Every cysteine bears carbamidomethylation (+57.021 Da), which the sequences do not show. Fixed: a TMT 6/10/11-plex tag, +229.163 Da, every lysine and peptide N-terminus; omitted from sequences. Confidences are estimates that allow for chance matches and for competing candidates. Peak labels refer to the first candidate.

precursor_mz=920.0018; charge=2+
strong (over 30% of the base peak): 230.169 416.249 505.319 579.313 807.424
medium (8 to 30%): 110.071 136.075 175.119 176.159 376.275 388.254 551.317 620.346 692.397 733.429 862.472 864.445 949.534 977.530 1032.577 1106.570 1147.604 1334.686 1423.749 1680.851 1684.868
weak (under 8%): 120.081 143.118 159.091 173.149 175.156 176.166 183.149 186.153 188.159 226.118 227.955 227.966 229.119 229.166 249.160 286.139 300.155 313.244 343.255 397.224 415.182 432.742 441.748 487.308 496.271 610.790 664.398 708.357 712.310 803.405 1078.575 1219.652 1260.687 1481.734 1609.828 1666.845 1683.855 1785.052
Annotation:
- y1+, 376.28
- y2+, 505.32
- y3+, 620.35
- y4+, 733.43
- y5+, 862.47
- y7+, 1032.58
- y8+, 1147.60
- y9+, 1260.69
- y10+, 1423.75
- b1+, 416.25
- b2+, 579.31
- b3+, 692.40
- b4+, 807.42
- b5+, 864.45
- b6+, 977.53
- b7+, 1106.57
- b8+, 1219.65
- b9+, 1334.69
- y2-H2O+, 487.31
- a1+, 388.25
- a2+, 551.32
- a3+, 664.40
- a6+, 949.53
- a7+, 1078.58
- int(ID), 229.12
- int(IDG), 286.14
- int(GIE), 300.16
- int(DGIE), 415.18
- imm(Y), 136.08
- imm(W), 159.09
- intact tag, 230.17
What it could be:
#1 WYIDGIEIDEK	99%
Chemical formula: C80[13C]8H133N15[15N]2O25; Precursor mass error: +1.2 ppm; Share of listed intensity explained: 77%; Measured neutral mass: 1837.989 Da

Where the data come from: Organism of origin: Drosophila melanogaster. Conditions of this sample: material: embryos; time: 18-24 h after egg laying; extract: anti-HA immunoprecipitation; mixed conditions: BRWD3-HA IP and Oregon-R control IP, 3 replicates each. Protease for the digest: trypsin. MS2 spectra: HCD, acquired on Orbitrap Fusion.